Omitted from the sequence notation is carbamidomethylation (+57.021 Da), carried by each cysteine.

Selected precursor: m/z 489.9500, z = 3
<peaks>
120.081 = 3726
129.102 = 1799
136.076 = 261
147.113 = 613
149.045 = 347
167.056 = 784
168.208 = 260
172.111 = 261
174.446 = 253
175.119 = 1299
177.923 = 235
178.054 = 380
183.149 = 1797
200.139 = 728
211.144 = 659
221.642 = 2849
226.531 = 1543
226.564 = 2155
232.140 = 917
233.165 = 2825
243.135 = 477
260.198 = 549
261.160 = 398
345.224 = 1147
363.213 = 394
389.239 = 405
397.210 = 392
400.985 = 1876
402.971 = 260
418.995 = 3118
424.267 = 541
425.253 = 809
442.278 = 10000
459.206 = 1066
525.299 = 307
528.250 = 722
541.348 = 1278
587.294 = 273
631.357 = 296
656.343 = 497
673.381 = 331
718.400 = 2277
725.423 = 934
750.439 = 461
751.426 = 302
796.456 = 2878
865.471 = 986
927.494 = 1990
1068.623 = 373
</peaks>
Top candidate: TGIKPIDAMVPIGR (confidence 99%)
Modified residues: none | Molecular formula: C65H114N18O18S | Share of listed intensity explained: 48% | Cleavages seen: 7 of 13 | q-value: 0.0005 | Precursor neutral mass: 1466.828 Da | Order not fixed by the main ion series: T1-D7
What each peak is:
- y1, 175.119
- y2, 232.140
- y3, 345.224
- y4, 442.278
- y4(2+), 221.642
- y5, 541.348
- b7, 725.423
- b7(2+), 363.213
- b8, 796.456
- b9, 927.494
- y4-H2O, 424.267
- y4-NH3, 425.253
- internal PI-CO, 183.149
- internal PI, 211.144
- internal PIDA, 397.210
- internal PIDAM, 528.250

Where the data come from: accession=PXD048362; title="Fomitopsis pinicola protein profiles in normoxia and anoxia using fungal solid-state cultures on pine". The sample was taken from Fomitopsis pinicola. Proteolysis: trypsin. MS/MS acquired on Orbitrap Exploris 480.